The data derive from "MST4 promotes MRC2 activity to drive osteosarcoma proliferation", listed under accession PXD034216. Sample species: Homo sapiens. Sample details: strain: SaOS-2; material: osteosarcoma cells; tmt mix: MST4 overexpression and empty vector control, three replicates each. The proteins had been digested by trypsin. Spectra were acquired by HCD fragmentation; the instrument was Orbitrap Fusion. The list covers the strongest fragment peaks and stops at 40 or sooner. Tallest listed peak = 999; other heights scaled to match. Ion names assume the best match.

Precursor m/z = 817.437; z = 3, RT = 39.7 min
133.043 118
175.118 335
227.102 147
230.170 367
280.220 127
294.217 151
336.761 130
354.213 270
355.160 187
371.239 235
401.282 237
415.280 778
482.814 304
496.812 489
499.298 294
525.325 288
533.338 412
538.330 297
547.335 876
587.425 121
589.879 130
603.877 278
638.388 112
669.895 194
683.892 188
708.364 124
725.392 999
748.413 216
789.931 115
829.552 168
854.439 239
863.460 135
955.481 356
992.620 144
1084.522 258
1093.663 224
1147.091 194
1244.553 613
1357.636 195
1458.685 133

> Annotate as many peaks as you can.
133.043 (imm. C(cam)) | 175.118 (y1) | 227.102 (EP internal) | 230.170 (intact tag) | 294.217 (b1^2+) | 354.213 (y3-NH3) | 355.160 (PEQ internal) | 371.239 (y3) | 415.280 (b3^2+) | 496.812 (b4^2+) | 499.298 (y4) | 538.330 (b5-H2O^2+) | 547.335 (b5^2+) | 587.425 (b1) | 603.877 (b6^2+) | 683.892 (b7^2+) | 708.364 (y6-NH3) | 725.392 (y6) | 748.413 (b8^2+) | 789.931 (b9-H2O^2+) | 829.552 (b3) | 854.439 (y7) | 863.460 (b10^2+) | 955.481 (y8) | 992.620 (b4) | 1084.522 (y9) | 1093.663 (b5) | 1244.553 (y10) | 1357.636 (y11) | 1458.685 (y12)

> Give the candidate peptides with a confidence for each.
(tmt)-K(tmt)LEYTIC(cam)ETEPEQPVR
Confidence: 0.99
Other contenders: none